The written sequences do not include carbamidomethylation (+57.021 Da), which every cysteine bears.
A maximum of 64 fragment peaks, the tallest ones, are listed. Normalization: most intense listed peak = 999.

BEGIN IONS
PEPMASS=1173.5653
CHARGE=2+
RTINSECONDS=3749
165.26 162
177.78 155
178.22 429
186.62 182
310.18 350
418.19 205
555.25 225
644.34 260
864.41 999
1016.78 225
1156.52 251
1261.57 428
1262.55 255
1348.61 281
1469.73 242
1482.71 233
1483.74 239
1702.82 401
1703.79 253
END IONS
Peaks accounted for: [(310.18, "y2"), (864.41, "y8"), (1261.57, "y12"), (1348.61, "y13"), (1702.82, "y17"), (644.34, "b6"), (1482.71, "b15")]
Peptide: KAEAMLGPSLSPGQDPEGGVDYK [about even]
Neutral mass: 2345.116 Da

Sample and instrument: The biological source of the sample is Homo sapiens. Sample details: material: retinal pigment epithelium, organelle-enriched fraction; clinical group: no AMD (Minnesota Grading System stage 1). Proteolysis was carried out with trypsin. The peptides were measured on Orbitrap Fusion Lumos.